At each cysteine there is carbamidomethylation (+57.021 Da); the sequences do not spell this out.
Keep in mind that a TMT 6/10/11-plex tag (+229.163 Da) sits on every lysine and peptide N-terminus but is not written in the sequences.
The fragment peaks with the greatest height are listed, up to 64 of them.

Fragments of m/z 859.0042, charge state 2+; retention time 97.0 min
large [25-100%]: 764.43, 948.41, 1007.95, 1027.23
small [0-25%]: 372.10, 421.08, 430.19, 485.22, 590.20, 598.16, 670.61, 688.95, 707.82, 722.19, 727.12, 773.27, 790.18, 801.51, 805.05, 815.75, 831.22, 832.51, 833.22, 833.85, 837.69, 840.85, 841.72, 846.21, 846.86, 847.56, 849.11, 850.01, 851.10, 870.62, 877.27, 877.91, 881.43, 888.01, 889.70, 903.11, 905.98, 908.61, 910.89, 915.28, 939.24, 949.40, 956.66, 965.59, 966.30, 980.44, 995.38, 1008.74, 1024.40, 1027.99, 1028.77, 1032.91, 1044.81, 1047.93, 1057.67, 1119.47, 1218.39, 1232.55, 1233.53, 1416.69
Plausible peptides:
* AAILGFTSPVWAVR - high, 90%
Mass error: +0.7 ppm; Bonds covered: 6 of 13; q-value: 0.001; From protein: tRNA (32-2'-O)-methyltransferase regulator THADA (Thada, A8C756); Position in protein: 1228-1241; Residues the ladder does not order: G5-F6, T7-S8, P9-R14
Assigned peaks: b2 (372.10); b3 (485.22); b4 (598.16); y6 (727.12); precursor-H2O²⁺ (850.01); y8 (915.28); y10 (1119.47); y11 (1232.55); y11 M+1 (1233.53); y13 (1416.69)

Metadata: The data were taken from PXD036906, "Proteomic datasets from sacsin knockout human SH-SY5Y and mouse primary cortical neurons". Origin (species): Mus musculus. Peptides were generated by digestion with trypsin. Fragmentation was carried out by CID. Expect fragment mass errors of up to 0.5 m/z.